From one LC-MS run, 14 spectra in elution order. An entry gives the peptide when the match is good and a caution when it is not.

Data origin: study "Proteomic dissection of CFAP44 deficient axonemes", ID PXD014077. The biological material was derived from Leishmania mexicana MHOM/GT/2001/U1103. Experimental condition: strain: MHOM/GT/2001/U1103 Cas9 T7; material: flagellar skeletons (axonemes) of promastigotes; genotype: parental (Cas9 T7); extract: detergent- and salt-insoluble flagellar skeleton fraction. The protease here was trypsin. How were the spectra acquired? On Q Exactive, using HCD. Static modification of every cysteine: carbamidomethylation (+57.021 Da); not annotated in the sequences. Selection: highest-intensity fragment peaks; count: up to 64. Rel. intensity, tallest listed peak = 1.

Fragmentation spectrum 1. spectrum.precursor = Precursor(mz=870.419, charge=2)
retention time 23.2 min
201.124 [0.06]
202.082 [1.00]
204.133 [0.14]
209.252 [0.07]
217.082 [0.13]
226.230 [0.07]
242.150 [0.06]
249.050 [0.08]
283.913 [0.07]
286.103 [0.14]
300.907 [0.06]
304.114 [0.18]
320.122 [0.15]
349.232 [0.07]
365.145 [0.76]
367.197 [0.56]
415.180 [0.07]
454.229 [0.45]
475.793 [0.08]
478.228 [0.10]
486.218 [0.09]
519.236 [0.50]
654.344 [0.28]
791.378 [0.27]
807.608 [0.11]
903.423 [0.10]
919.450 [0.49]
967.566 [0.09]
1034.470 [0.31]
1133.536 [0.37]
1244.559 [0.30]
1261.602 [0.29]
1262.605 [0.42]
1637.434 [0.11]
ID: SNYIQVDQGSKPSCR isolated at M+1 (99%)
Assigned peaks:
202.082	b2+
365.145	b3+
519.236	y4+
919.450	y8+
1262.605	y11+ isotope
1133.536	y10+
1034.470	y9+
1244.559	y11-NH3+
1261.602	y11+
791.378	y7+
478.228	b4+
242.150	int(IQ)

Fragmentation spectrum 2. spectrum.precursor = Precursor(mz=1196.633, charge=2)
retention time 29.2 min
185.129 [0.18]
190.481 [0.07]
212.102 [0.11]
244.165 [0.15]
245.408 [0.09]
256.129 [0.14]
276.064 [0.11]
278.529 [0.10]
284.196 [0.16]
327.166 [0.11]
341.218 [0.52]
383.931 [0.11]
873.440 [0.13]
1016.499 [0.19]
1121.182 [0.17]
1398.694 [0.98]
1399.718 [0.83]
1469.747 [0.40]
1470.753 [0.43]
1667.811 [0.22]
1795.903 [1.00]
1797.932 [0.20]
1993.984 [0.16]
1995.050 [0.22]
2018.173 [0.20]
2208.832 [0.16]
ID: LAVNPTPSAAAPAATQGGGAGSGRPSK isolated at M+1 (90%)
Assigned peaks:
1795.903	y21+
1398.694	y16+
1470.753	y17+ isotope
1469.747	y17+
185.129	b2+
284.196	b3+
1993.984	y23+
256.129	int(PSA)
873.440	y10+
212.102	int(NP)
327.166	int(PSAA)

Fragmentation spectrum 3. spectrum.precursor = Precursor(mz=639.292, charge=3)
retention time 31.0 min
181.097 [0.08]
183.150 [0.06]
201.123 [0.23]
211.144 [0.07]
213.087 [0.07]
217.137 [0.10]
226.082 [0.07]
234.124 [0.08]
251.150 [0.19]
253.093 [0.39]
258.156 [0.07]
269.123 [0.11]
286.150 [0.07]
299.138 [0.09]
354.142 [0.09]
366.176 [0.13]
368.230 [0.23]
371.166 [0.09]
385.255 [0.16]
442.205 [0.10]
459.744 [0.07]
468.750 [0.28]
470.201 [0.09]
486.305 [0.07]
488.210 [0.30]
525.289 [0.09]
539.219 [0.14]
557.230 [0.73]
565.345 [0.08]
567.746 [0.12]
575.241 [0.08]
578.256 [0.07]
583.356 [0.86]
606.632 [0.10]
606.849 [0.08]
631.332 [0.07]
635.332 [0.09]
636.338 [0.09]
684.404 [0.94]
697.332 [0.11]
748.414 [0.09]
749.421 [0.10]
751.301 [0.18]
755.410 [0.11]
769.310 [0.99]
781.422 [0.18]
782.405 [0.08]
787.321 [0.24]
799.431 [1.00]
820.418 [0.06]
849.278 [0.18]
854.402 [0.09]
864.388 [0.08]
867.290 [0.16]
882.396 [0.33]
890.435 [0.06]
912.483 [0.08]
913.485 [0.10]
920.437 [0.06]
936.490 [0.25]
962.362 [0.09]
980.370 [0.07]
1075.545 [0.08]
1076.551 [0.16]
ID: ERSDS(ph)PDIHDTPTPLR (98%)
Assigned peaks:
799.431	y7+
769.310	b7-H3PO4+
684.404	y6+
583.356	y5+
557.230	b5-H3PO4+
253.093	int(HD)
882.396	b8-H3PO4+
488.210	b4+
468.750	y8++
936.490	y8+
368.230	y3-NH3+
251.150	int(IH)
781.422	y7-H2O+
849.278	b7-H2O+
867.290	b7+
385.255	y3+
366.176	int(DIH)
567.746	b10-H3PO4++
269.123	b2-NH3+
606.632	p-H3PO4+++
470.201	b4-H2O+
962.362	b8-H2O+
525.289	y9++
354.142	int(HDT)
565.345	y5-H2O+
782.405	y7-NH3+
213.087	int(PD)
980.370	b8+
459.744	y8-H2O++
286.150	b2+
258.156	a2+
578.256	int(PDIHD)
211.144	int(PL)
486.305	y4+
631.332	y11++
183.150	int(PL-CO)

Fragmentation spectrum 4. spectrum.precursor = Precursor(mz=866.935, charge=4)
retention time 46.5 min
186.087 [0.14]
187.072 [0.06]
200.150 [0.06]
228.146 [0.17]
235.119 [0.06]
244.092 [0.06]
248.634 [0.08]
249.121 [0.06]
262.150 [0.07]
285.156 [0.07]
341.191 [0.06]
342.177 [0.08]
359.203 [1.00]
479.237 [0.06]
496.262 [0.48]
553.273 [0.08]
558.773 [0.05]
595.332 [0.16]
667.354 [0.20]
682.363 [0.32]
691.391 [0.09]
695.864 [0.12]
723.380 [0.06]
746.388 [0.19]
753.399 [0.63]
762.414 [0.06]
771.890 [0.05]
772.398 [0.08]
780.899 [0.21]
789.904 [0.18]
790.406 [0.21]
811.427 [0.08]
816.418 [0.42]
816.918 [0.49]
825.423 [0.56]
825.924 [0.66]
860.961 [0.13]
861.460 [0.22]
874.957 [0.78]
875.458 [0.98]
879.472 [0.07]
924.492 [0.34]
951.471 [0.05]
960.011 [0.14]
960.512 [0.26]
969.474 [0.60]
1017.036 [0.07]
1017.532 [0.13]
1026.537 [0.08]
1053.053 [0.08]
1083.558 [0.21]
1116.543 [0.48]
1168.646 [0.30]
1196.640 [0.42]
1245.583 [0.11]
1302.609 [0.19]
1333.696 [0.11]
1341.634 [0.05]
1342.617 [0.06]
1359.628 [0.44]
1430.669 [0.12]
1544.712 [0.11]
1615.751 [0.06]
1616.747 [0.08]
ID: RAPPPTASTFGIHGTSAVVANAGGEFTDASVHPSR isolated at M+2 (95%) / RAPPPTASTFGIHGTSAVVAN(deam)AGGEFTDASVHPSR isolated at M+1 (5%)
Deamidation and a 13C precursor both add about 1 Da.
Assigned peaks (first sequence):
359.203	y3+
875.458	b18++ isotope
874.957	b18++
825.924	b17++ isotope
753.399	y7+
969.474	y9+
825.423	b17++
816.918	b17-H2O++ isotope
1116.543	y10+
496.262	y4+
1359.628	y13+
1196.640	b12+
816.418	b17-H2O++
924.492	b19++
682.363	y6+
1168.646	a12+
960.512	b20++ isotope
861.460	b9-H2O+
780.899	b16-H2O++
790.406	b16++ isotope
1083.558	b11+
667.354	b13++
746.388	b15++
1302.609	y12+
789.904	b16++
228.146	b2+
595.332	y5+
960.011	b20++
186.087	int(AN)
1017.532	b21++ isotope
695.864	b14++
1430.669	y14+
1544.712	y15+
1245.583	y11+
1333.696	b13+
691.391	b7+
342.177	y3-NH3+
1616.747	y16+ isotope
1026.537	b10+
248.634	y4++
879.472	b9+
1017.036	b21++
285.156	int(VAN)
262.150	y2+
341.191	y3-H2O+
1615.751	y16+
187.072	int(GE)
244.092	int(GGE)
479.237	y4-NH3+
200.150	a2+
249.121	int(TF)
235.119	int(HP)
951.471	y9-H2O+
558.773	y10++

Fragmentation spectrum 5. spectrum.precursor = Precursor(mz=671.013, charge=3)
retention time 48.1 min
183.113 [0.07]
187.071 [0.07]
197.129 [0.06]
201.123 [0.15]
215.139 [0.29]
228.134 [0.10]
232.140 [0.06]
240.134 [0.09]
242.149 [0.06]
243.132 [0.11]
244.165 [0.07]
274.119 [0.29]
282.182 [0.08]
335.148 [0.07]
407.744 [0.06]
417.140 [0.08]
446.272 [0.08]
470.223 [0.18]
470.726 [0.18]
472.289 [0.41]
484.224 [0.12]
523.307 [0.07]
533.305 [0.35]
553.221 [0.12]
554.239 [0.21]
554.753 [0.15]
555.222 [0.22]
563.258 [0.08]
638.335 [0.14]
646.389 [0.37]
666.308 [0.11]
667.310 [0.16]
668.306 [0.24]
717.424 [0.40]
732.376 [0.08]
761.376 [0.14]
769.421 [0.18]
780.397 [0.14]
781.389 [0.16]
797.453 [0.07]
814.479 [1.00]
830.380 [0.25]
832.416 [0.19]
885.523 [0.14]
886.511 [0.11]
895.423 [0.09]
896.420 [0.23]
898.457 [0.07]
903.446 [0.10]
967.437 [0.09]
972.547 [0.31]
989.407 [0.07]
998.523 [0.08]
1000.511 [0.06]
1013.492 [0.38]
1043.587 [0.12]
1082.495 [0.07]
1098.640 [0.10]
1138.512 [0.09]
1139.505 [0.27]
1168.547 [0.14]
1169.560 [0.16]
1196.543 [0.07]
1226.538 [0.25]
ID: DWDLRGSHASAPALSTLGR isolated at M+1 (99%)
Assigned peaks:
814.479	y8+
717.424	y7+
646.389	y6+
533.305	y5+
972.547	y10+
215.139	int(TL)
274.119	a2+
830.380	b7+
1169.560	a11+ isotope
201.123	int(LS)
885.523	y9+
1168.547	a11+
1043.587	y11+
484.224	b8++
967.437	b8+
240.134	int(APA)
446.272	y4+
282.182	int(PAL)
563.258	b10++
417.140	b3+
183.113	int(LS-H2O)
797.453	y16++
1196.543	b11+
407.744	y8++
232.140	y2+
197.129	int(TL-H2O)

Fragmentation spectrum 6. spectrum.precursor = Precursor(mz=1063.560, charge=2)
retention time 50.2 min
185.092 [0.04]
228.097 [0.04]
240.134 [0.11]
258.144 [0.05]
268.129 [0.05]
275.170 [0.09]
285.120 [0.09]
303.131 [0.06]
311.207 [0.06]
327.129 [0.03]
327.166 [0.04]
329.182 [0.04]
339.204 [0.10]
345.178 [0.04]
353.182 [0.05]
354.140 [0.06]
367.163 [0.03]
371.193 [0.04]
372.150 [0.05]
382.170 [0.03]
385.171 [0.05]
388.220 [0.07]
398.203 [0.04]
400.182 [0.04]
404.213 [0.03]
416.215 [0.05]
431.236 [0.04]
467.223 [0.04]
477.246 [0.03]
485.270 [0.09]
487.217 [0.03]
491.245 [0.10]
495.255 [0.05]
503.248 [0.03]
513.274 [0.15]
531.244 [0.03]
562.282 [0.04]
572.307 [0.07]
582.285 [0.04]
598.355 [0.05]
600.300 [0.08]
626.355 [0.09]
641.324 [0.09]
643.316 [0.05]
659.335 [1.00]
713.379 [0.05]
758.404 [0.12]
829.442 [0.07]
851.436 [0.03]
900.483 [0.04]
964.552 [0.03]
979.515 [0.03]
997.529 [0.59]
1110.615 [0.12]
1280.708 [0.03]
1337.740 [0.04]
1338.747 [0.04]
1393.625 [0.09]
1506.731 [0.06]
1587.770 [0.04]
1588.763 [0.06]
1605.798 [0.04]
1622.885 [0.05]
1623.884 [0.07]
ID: ASSGISPSTGGIIPAAVPASEGAK isolated at M+1 (99%)
Assigned peaks:
659.335	y7+
997.529	y11+
1110.615	y12+
758.404	y8+
240.134	int(PAA)
491.245	y5+
339.204	int(PAAV)
275.170	y3+
285.120	b4-H2O+
641.324	y7-H2O+
600.300	b7+
388.220	a5+
829.442	y9+
1623.884	y18+ isotope
572.307	a7+
303.131	b4+
258.144	y3-NH3+
416.215	b5+
385.171	int(PASE)
1622.885	y18+
329.182	int(TGGI)
562.282	y6+
400.182	int(PSTGG)
398.203	b5-H2O+
582.285	b7-H2O+
228.097	b3-H2O+
1338.747	y15+ isotope
185.092	int(SP)
1337.740	y15+
345.178	int(SSGI)
900.483	y10+
503.248	b6+
979.515	y11-H2O+
404.213	y4+
1280.708	y14+

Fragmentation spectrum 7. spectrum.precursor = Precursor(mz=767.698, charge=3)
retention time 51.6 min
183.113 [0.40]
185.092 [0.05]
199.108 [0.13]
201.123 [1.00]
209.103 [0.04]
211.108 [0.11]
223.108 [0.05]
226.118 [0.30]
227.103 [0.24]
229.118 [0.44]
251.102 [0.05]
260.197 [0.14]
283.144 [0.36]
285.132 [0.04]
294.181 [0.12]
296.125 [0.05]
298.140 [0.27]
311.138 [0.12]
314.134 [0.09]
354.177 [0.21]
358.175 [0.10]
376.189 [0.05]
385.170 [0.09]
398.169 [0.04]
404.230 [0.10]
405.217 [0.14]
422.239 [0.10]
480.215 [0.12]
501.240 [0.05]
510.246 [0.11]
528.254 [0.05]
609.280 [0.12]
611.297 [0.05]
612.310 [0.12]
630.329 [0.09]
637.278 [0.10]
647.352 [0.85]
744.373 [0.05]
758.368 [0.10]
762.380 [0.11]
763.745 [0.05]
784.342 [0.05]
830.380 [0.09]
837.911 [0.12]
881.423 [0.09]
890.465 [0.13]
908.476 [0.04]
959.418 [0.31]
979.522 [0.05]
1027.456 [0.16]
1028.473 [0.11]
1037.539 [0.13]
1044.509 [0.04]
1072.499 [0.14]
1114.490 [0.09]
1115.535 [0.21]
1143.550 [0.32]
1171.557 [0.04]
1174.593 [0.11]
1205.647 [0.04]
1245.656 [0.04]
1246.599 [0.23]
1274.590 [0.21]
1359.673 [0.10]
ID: EVFYSPEAMAHFKDPQQFK isolated at M+2 (99%)
Assigned peaks:
201.123	a2+
647.352	y5+
229.118	b2+
298.140	int(PEA)
354.177	int(PQQ)
405.217	y3-NH3+
890.465	y7+
1037.539	y8+
294.181	y2+
211.108	b2-H2O+
762.380	y6+
1174.593	y9+
637.278	int(PEAMAH)
404.230	y3-H2O+
1359.673	y11-NH3+
358.175	b3-H2O+
422.239	y3+
385.170	int(SPEA)
630.329	y5-NH3+
314.134	int(SPE)
744.373	y6-H2O+
528.254	int(HFKD)
296.125	int(SPE-H2O)
376.189	b3+
398.169	int(FYS)
1245.656	y10+

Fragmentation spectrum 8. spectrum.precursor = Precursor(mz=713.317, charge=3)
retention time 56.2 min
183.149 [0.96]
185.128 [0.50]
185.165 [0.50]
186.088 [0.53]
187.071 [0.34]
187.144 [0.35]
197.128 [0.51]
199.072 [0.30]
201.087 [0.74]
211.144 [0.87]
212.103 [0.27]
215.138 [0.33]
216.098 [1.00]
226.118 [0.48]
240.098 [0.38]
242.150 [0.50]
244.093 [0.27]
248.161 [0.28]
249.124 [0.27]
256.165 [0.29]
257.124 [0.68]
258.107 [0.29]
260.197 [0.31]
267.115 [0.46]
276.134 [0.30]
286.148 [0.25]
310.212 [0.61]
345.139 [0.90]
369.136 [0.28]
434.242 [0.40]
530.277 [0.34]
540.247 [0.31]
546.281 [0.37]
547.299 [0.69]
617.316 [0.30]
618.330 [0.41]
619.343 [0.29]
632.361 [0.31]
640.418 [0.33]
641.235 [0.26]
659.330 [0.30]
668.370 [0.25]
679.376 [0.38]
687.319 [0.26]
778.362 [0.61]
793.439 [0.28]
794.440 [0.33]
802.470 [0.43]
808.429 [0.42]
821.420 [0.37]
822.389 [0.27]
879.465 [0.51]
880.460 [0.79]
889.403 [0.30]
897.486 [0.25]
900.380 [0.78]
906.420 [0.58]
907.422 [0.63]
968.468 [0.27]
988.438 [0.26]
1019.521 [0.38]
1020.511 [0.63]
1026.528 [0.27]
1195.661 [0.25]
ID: SIHHAACTAAEWDFFMDK isolated at M+1 (75%)
Assigned peaks:
900.380	y15++
546.281	b5+
540.247	y4+
617.316	b6+
687.319	y5+
988.438	y7+

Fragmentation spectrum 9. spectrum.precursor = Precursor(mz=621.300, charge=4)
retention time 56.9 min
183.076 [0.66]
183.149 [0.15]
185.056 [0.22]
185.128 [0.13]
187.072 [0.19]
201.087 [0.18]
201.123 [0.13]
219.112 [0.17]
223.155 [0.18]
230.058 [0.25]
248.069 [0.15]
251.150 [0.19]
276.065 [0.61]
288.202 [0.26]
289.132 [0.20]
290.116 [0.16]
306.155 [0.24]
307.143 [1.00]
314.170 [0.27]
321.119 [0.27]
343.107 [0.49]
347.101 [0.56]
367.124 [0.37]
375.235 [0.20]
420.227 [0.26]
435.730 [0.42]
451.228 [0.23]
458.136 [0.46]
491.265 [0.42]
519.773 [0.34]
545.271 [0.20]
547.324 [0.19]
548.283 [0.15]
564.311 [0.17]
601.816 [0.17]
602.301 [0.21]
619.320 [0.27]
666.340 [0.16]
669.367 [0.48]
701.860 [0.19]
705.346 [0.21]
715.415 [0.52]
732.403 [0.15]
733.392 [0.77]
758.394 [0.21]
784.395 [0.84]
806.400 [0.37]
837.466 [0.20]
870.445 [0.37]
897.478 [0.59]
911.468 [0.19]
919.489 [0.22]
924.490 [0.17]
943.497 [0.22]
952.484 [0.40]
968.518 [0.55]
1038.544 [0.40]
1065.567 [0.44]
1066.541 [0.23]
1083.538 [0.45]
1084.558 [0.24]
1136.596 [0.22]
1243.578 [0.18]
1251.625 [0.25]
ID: EACDALDNALRVDPAHIEALCK isolated at M+1 (25%) / EACDALDN(deam)ALRVDPAHIEALCK (10%)
Assigned peaks (first sequence):
307.143	y2+
733.392	y6+
183.076	b2-H2O+
347.101	int(ACD)
343.107	b3-H2O+
458.136	b4-H2O+
491.265	y4+
435.730	y7++
1038.544	y9+
870.445	y7+
519.773	y9++
619.320	int(PAHIEA)
314.170	int(IEA)
420.227	y3+
306.155	int(PAH)
451.228	int(AHIE)
602.301	y5-H2O+
289.132	y2-H2O+
911.468	y16++
201.087	b2+
290.116	y2-NH3+
548.283	int(PAHIE)

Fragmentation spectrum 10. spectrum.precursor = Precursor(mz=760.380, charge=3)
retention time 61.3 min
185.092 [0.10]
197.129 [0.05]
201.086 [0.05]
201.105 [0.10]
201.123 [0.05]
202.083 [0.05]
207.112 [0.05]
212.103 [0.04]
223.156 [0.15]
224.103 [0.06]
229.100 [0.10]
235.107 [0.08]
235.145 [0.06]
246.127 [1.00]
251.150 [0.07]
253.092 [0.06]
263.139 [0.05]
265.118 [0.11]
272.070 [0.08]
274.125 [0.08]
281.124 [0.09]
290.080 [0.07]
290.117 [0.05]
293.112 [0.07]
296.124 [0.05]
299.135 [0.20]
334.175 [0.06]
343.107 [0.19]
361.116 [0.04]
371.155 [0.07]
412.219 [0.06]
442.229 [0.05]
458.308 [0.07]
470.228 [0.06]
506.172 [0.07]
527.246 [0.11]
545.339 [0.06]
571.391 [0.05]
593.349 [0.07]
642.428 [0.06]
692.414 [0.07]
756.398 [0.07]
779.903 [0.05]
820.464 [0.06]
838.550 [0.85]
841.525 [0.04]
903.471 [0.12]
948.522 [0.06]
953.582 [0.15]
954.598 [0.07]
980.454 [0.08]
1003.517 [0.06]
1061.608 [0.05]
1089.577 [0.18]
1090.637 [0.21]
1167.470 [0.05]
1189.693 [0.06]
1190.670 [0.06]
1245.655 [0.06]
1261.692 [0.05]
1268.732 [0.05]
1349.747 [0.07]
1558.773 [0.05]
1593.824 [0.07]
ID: CIPSN(deam)IDECVHDPVALGILR (45%) / CIPSNIDECVHDPVALGILR isolated at M+1 (40%)
Deamidation and a 13C precursor both add about 1 Da.
Assigned peaks (first sequence):
246.127	a2+
838.550	y8+
1090.637	y10+
953.582	y9+
185.092	int(PS)
274.125	b2+
272.070	int(EC-H2O)
290.080	int(EC)
458.308	y4+
1349.747	y12+
1593.824	y14+
253.092	int(HD)
642.428	y6+
1003.517	y18++
1189.693	y11+
571.391	y5+
197.129	int(PV)

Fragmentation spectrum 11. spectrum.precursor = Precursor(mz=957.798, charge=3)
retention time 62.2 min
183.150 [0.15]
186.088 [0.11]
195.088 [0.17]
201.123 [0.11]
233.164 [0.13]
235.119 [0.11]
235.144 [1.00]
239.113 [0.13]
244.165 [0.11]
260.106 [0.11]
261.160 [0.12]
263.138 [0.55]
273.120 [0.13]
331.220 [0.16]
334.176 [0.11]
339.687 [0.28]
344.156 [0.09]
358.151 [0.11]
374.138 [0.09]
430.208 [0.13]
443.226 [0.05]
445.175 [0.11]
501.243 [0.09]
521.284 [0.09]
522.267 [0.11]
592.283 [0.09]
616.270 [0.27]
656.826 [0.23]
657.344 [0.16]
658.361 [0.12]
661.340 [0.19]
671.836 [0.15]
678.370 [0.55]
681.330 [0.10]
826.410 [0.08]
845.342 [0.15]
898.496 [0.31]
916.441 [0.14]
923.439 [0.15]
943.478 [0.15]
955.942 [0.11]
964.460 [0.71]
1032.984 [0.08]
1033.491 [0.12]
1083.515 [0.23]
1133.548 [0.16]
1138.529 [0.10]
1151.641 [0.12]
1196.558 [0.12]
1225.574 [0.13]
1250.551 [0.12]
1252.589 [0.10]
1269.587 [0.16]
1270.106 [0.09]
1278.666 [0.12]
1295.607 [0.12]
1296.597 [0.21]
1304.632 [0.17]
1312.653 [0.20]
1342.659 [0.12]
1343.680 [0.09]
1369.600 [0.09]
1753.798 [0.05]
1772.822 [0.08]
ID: YVASGQVTHPGFQADVCIFDFAERR isolated at M+1 (90%)
Assigned peaks:
235.144	a2+
964.460	y16++
263.138	b2+
678.370	y5+
339.687	y5++
616.270	int(PGFQAD)
1083.515	y18++
656.826	y10++
1312.653	y10+
661.340	y5-NH3+
1304.632	y23++
331.220	y2+
923.439	y7-NH3+
943.478	b9+
233.164	int(IF-CO)
1225.574	y21++
239.113	int(TH)
273.120	int(SGQ)
430.208	int(PGFQ)
1196.558	y9-NH3+
1033.491	y17++ isotope
261.160	int(IF)
1295.607	y10-NH3+
260.106	int(VC)
334.176	b3+
235.119	int(HP)
186.088	int(GQ)
955.942	y16-NH3++
201.123	int(VT)
344.156	int(ASGQ)
501.243	int(PGFQA)
1032.984	y17++

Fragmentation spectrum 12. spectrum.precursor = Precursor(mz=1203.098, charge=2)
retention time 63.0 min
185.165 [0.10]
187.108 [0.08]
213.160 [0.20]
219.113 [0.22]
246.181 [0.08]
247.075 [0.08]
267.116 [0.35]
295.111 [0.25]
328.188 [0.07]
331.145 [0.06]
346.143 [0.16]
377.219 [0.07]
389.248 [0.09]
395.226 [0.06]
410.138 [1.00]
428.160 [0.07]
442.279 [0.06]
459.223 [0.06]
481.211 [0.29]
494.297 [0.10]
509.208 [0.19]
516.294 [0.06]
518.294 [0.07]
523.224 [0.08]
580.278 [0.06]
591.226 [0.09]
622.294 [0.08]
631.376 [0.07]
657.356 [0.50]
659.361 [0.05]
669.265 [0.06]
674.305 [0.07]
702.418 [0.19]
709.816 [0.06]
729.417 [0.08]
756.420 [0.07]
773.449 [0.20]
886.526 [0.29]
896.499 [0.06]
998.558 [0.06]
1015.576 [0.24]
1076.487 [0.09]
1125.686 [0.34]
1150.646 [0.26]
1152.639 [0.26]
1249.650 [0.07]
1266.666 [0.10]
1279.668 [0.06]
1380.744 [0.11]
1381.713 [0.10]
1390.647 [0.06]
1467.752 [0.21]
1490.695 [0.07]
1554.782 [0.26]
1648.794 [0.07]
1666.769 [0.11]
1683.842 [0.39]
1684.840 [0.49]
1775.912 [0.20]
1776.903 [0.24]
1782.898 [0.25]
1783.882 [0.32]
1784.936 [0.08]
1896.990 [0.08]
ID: YMDVLVESSNNHELAALETIR isolated at M+1 (99%)
Assigned peaks:
410.138	b3+
1684.840	y15+ isotope
1683.842	y15+
267.116	a2+
886.526	y8+
481.211	a4+
1554.782	y14+
1152.639	y10+
295.111	b2+
1782.898	y16+
1015.576	y9+
1467.752	y13+
773.449	y7+
213.160	int(VL)
702.418	y6+
509.208	b4+
346.143	int(MDV)
1380.744	y12+
185.165	int(VL-CO)
1266.666	y11+
389.248	y3+
247.075	int(MD)
622.294	b5+
631.376	y5+
328.188	int(DVL)
518.294	y4+
756.420	y7-NH3+
1249.650	y11-NH3+
998.558	y9-NH3+

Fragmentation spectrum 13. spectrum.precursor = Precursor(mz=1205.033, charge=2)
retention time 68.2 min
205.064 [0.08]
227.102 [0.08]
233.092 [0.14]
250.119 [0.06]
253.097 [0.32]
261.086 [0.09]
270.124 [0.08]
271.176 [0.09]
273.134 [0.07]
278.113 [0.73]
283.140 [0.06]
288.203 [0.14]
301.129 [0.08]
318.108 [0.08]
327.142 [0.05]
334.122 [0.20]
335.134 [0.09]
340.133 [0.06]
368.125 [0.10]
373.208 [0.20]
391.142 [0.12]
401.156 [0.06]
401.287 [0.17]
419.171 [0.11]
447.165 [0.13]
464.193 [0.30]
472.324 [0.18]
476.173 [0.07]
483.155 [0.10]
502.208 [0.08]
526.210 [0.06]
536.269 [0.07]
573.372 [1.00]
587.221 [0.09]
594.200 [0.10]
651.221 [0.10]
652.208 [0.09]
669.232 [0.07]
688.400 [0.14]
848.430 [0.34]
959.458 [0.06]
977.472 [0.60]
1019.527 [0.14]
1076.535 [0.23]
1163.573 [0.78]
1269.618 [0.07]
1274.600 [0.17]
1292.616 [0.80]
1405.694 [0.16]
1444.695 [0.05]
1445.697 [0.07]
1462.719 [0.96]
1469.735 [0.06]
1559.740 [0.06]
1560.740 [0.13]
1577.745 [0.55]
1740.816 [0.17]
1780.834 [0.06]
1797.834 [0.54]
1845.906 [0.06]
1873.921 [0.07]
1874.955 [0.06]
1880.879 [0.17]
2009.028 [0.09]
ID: YNWM(ox)GYDGIESVECDTALLR isolated at M+1 (99%)
Assigned peaks:
573.372	y5+
1462.719	y13+
1292.616	y11+
1163.573	y10+
278.113	b2+
977.472	y8+
1577.745	y14+
1797.834	y16+
848.430	y7+
464.193	b3+
1076.535	y9+
334.122	int(WM(ox))
472.324	y4+
1880.879	y17-CH4SO+
1274.600	y11-H2O+
1740.816	y15+
401.287	y3+
1405.694	y12+
288.203	y2+
688.400	y6+
1560.740	y14-H2O+ isotope
447.165	b3-NH3+
391.142	int(WM(ox)G)
483.155	int(M(ox)GYD)
594.200	b4-NH3+
651.221	b5-NH3+
368.125	int(M(ox)GY)
261.086	b2-NH3+
271.176	y2-NH3+
301.129	int(NW)
205.064	int(M(ox)G)
1445.697	y13-NH3+
273.134	int(NW-CO)
1559.740	y14-H2O+
250.119	a2+
959.458	y8-H2O+

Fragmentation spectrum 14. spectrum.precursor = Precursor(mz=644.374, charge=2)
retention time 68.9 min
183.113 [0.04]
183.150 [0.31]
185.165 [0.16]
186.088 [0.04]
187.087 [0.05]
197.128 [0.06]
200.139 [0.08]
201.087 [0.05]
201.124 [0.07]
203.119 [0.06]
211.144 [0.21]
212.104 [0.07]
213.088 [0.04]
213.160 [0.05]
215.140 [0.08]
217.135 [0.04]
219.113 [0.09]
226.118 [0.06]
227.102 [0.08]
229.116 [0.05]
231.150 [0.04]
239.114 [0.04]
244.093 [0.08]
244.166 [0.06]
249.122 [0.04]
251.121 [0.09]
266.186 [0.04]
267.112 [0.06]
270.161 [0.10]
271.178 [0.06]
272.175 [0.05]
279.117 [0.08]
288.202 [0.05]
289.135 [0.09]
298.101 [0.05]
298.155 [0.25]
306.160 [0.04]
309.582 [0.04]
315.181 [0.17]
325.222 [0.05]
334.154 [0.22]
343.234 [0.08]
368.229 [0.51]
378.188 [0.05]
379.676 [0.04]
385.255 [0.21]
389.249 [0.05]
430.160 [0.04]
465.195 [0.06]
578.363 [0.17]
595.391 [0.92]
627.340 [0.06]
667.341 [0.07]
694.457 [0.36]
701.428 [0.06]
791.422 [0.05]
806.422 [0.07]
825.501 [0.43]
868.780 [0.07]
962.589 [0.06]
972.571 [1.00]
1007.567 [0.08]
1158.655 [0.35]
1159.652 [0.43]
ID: KWFMVPLPLR isolated at M+1 (99%)
Assigned peaks:
972.571	y8+
595.391	y5+
368.229	y3-NH3+
1159.652	y9+ isotope
825.501	y7+
694.457	y6+
1158.655	y9+
183.150	int(PL-CO)
298.155	b2-NH3+
334.154	int(WF)
385.255	y3+
211.144	int(PL)
578.363	y5-NH3+
315.181	b2+
251.121	int(FM-CO)
279.117	int(FM)
465.195	int(WFM)
197.128	int(VP)
271.178	y2-NH3+
288.202	y2+
306.160	int(WF-CO)